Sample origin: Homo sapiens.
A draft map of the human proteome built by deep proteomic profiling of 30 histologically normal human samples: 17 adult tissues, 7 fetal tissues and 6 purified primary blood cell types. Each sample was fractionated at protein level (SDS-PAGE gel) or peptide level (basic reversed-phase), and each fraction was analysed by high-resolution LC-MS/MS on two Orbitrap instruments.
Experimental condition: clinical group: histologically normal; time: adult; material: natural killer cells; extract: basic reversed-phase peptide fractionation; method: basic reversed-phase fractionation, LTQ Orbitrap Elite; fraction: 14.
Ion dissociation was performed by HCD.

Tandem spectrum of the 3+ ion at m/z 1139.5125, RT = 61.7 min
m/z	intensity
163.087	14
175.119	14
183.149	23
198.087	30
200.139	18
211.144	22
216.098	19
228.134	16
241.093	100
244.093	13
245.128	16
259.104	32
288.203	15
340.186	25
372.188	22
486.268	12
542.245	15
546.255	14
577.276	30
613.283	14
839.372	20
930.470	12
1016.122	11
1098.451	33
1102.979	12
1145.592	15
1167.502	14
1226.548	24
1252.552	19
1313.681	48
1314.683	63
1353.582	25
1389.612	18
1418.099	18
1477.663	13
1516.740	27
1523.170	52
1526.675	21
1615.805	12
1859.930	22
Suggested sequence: [Carbamyl]-SQLPLESDAVEC[Carbamidomethyl]LNYQHYKGSDFDC[Carbamidomethyl]ELR
How sure: almost certain
Competing matches: n/a
Theoretical neutral mass: 3415.5085 Da | Mass error: +2.1 ppm | Explained intensity: 64% | Backbone bonds with an ion: 15 of 27 | Protein: Heterogeneous nuclear ribonucleoprotein K (HNRNPK, P61978) | Location: 121-148 | Protein's organism: Homo sapiens | Neutral mass: 3415.516 Da
Peak assignments:
163.087	14	?
175.119	14	y1
183.149	23	int. LP-CO
198.087	30	?
200.139	18	int. LN-CO
211.144	22	int. LP
216.098	19	?
228.134	16	int. LN
241.093	100	b2-H2O
244.093	13	?
245.128	16	?
259.104	32	b2
288.203	15	y2
340.186	25	int. PLE
372.188	22	b3
486.268	12	?
542.245	15	int. PLESD
546.255	14	?
577.276	30	y4
613.283	14	int. PLESDA
839.372	20	y6
930.470	12	?
1016.122	11	?
1098.451	33	y9
1102.979	12	y17 2+
1145.592	15	?
1167.502	14	y18 2+
1226.548	24	y10
1252.552	19	y20 2+
1313.681	48	?
1314.683	63	?
1353.582	25	y22 2+
1389.612	18	y11
1418.099	18	y23 2+
1477.663	13	?
1516.740	27	?
1523.170	52	y25 2+
1526.675	21	y12
1615.805	12	?
1859.930	22	?